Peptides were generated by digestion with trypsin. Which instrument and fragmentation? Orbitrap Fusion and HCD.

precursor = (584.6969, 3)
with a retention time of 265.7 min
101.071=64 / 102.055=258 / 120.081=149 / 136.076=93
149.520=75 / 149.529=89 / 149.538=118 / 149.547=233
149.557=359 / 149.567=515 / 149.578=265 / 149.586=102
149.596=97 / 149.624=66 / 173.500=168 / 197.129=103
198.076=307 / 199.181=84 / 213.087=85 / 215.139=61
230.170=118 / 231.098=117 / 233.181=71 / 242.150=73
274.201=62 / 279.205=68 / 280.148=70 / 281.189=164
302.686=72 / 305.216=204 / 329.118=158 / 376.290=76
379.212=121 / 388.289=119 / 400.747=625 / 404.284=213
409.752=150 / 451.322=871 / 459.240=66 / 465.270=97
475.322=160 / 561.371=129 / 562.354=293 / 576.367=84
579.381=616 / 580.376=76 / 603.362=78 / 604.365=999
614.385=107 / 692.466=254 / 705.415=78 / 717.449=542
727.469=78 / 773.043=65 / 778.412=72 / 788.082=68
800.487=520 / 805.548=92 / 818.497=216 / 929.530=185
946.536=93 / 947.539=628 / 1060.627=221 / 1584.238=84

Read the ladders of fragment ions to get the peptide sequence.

The 3+ precursor at m/z 584.6969 corresponds to a neutral mass of 1751.069 Da.

Starting from water plus a proton (19.018), the y series reads from the C-terminus:
y1 451.322: +432.304 = K(+304.21)
y2 579.381: +128.059 = Q
y3 692.466: +113.085 = L/I
y4 805.548: +113.082 = L/I
From: last y ion; to: whole peptide (MH+); difference: 946.53 = an open gap

b ions: N-terminus first, starting mass one proton (1.007):
b1 404.284: +403.277 = V with the terminal +304.21
b2 475.322: +71.038 = A
b3 604.365: +129.043 = E
b4 717.449: +113.084 = L/I
b5 818.497: +101.048 = T
b6 947.539: +129.042 = E
b7 1060.627: +113.088 = L/I
Subtract the last b ion from the whole peptide (MH+, less water): 673.44 = an open gap

Sequence matched: (+304.21)-VAEITELIQK(+304.21) (theoretical mass 1751.069 Da). Note that the steps do not separate L from I.

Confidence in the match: 99%
Peaks accounted for:
immonium Q: 101.071
immonium E: 102.055
internal IT-H2O: 197.129
internal TE-H2O: 213.087
internal IT: 215.139
internal TE: 231.098
internal IQ: 242.150
cleaved tag: 305.216
a1: 376.290
b1: 404.284
y1: 451.322
b2: 475.322
y2-H2O: 561.371
y2-NH3: 562.354
a3: 576.367
y2: 579.381
b3: 604.365
y3: 692.466
b4: 717.449
b5-H2O: 800.487
y4: 805.548
b5: 818.497
b6-H2O: 929.530
b6: 947.539
b7: 1060.627